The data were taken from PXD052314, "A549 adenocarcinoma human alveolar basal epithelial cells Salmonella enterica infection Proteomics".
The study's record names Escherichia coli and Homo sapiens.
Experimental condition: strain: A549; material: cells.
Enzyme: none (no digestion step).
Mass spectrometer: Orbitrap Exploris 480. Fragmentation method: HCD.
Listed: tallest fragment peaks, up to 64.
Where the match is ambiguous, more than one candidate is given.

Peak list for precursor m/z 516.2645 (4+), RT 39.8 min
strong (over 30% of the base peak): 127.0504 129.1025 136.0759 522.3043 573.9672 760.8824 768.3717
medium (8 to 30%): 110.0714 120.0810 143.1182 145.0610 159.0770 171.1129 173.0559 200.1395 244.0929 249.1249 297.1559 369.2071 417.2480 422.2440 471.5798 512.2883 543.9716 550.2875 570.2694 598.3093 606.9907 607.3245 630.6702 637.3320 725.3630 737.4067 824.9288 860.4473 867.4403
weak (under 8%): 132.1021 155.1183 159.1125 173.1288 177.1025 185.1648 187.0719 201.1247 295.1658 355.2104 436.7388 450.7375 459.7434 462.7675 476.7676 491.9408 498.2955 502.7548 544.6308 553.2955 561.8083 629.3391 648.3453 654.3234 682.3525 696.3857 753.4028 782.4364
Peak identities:
mz,ion
132.1021,y1
522.3043,y4
637.3320,y5
768.3717,y6
867.4403,y7
502.7548,y8(2+)
725.3630,y12(2+)
760.8824,y13(2+)
824.9288,y14(2+)
550.2875,y14(3+)
860.4473,y15(2+)
573.9672,y15(3+)
606.9907,y16(3+)
630.6702,y17(3+)
173.0559,b2
244.0929,b3
598.3093,b12(2+)
682.3525,b8-H2O
145.0610,a2
143.1182,internal AV-CO
159.0770,internal AS
171.1129,internal AV
187.0719,internal DA
200.1395,internal AK
110.0714,imm. H
136.0759,imm. Y
607.3245,y16(3+) M+1
Matches:
1) GDAVAKASKETHVMDYRAL (99%)
Modified residues: none
Formula: C88H144N26O29S
Precursor mass error: -1.2 ppm
Explained intensity: 56%
Protein: Proteasome activator complex subunit 2 (PSME2, Q9UL46)
Protein's organism: Homo sapiens
Measured neutral mass: 2061.029 Da